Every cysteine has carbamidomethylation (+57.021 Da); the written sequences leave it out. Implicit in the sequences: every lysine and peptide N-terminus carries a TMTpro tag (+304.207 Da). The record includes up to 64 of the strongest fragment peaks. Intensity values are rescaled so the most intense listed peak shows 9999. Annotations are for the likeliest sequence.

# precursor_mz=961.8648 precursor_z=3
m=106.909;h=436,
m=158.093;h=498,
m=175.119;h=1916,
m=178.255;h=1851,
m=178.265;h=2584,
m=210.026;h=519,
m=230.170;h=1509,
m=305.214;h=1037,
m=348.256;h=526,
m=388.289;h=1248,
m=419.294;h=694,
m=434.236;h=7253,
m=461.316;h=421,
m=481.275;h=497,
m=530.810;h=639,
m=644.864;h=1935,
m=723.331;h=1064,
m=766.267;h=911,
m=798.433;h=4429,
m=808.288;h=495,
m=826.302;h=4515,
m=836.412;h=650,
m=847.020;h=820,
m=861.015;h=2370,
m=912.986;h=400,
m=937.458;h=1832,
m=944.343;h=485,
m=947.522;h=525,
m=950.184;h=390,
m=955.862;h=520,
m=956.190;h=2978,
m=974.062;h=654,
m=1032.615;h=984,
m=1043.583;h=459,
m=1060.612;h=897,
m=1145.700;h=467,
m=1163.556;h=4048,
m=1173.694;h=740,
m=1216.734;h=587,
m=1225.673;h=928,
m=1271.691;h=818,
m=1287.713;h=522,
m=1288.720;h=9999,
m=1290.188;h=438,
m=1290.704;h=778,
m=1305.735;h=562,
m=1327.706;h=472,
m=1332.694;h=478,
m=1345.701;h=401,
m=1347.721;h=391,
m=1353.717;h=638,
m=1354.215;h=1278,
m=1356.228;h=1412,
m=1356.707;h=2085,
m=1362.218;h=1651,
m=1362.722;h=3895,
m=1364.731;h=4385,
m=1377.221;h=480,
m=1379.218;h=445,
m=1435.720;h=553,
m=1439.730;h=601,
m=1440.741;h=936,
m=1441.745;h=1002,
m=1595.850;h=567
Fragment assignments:
175.12: y1
434.24: y4
723.33: y7
836.41: y8
937.46: y9
1163.56: y11
1595.85: y12
798.43: y12^2
461.32: b1
481.28: b6^2
1060.61: b7
530.81: b7^2
1173.69: b8
1288.72: b9
644.86: b9^2
861.02: b10^2
974.06: b12^2
1225.67: b17^2
158.09: y1-NH3
1043.58: b7-NH3
1271.69: b9-NH3
1032.62: a7
1145.70: a8
955.86: precursor-H2O^3
956.19: precursor-NH3^3
305.21: cleaved tag
Candidate peptides: {"REATQAVLDKPETLSSDASTR": "99%"}
Modified residues: only the fixed ones; Precursor error: +4.5 ppm; Share of listed intensity explained: 54%; Bonds covered: 11 of 20

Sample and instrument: Species: Mus musculus. Recorded for this sample: material: heart. The proteins had been digested by trypsin. Instrument = Orbitrap Fusion Lumos; fragmentation = HCD.